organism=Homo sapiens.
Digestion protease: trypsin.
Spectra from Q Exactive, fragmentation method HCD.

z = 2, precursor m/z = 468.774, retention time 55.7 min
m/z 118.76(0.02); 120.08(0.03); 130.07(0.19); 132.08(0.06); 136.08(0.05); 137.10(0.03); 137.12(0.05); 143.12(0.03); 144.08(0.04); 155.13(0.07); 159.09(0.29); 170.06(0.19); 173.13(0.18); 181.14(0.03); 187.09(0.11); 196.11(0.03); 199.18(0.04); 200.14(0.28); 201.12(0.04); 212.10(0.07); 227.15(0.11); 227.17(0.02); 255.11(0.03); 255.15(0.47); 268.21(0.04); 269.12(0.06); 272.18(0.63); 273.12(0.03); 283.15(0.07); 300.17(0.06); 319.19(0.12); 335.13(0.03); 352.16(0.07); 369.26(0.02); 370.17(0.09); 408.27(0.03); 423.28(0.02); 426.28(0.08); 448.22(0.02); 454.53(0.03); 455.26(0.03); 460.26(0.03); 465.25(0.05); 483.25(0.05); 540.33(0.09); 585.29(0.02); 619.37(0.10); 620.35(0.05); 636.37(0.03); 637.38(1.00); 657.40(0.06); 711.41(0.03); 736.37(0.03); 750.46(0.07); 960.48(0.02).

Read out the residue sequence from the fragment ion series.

The precursor's neutral mass is 935.533 Da, given m/z 468.774 and charge 2+.

y ladder from the C-terminus, baseline water + proton = 19.018:
y1 155.13: +136.11 = K(+8.01)
y2 268.21: +113.08 = L/I
y3 369.26: +101.05 = T
y4 426.28: +57.02 = G
y5 540.33: +114.05 = N
y6 637.38: +97.05 = P
y7 750.46: +113.08 = L/I
The whole peptide (MH+) lies 186.08 above the last y ion, matching W

Answer: the peptide is WLPNGTLK[Label:13C(6)15N(2)], with calculated mass 935.532 Da. The mass differences alone cannot distinguish L from I.

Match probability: 99%
Annotated peaks: {"155.13": "y1 +K[Label:13C(6)15N(2)]", "268.21": "y2 +L", "369.26": "y3 +T", "426.28": "y4 +G", "540.33": "y5 +N", "637.38": "y6 +P", "319.19": "y6(2+)", "750.46": "y7 +L", "300.17": "b2 +WL", "137.12": "y1-H2O", "408.27": "y4-H2O", "619.37": "y6-H2O", "620.35": "y6-NH3", "272.18": "a2", "460.26": "parent-NH3(2+)", "212.10": "PN internal", "255.11": "NGT-H2O internal", "269.12": "PNG internal", "273.12": "NGT internal", "370.17": "PNGT internal", "483.25": "PNGTL internal", "159.09": "Imm-W"}